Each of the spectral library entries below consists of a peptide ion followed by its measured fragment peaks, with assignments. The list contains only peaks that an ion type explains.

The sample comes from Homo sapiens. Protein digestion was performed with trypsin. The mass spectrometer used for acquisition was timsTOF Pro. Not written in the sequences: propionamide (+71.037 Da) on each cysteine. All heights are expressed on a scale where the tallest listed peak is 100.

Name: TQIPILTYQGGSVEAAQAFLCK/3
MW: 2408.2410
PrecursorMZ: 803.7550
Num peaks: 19
230.11 18 b(2)
343.20 29 b(3)
418.21 11 internal AQAF
553.33 20 b(5)
581.31 40 y(4)
588.34 15 internal PILTY
652.35 40 y(5)
716.40 13 internal PILTYQ
749.45 10 b(7)-H2O
767.47 30 b(7)
780.41 64 y(6)
834.42 10 y(7)-NH3
851.44 25 y(7)
922.48 67 y(8)
930.53 25 b(8)
1034.03 21 y(19) 2+
1051.52 100 y(9)
1351.67 14 y(13)
2180.16 24 y(20)
Confidence: high, 99%

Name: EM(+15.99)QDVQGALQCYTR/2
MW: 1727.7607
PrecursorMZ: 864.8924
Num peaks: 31
259.07 12 b(2)-H2O
276.16 9 y(2)
343.16 8 internal QDV
387.13 11 b(3)-H2O
405.14 17 b(3)
439.23 15 y(3)
456.17 10 b(4)-CH4SO
490.20 7 internal M(+15.99)QDV
502.16 91 b(4)-H2O
520.18 14 b(4)
601.23 33 b(5)-H2O
613.27 58 y(4)
619.24 41 b(5)
729.28 8 b(6)-H2O
741.33 25 y(5)
747.29 11 b(6)
786.31 13 b(7)-H2O
854.42 63 y(6)
857.34 13 b(8)-H2O
875.35 11 b(8)
925.46 25 y(7)
970.42 18 b(9)-H2O
982.48 80 y(8)
988.44 20 b(9)
1093.50 8 y(9)-NH3
1110.53 100 y(9)
1209.61 35 y(10)
1324.64 19 y(11)
1452.69 13 y(12)
1453.70 13 y(12) iso1
1728.76 64 precursor
Confidence: high, 99%

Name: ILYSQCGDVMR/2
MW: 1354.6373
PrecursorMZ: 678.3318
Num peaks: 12
306.16 4 y(2)
405.23 11 y(3)
431.19 5 y(7)-H2O 2+
520.26 9 y(4)
577.28 32 y(5)
751.32 44 y(6)
879.37 24 y(7)
949.39 4 y(8)-NH3
966.41 58 y(8)
1111.45 5 y(9)-H2O
1129.48 100 y(9)
1242.57 13 y(10)
Confidence: high, 99%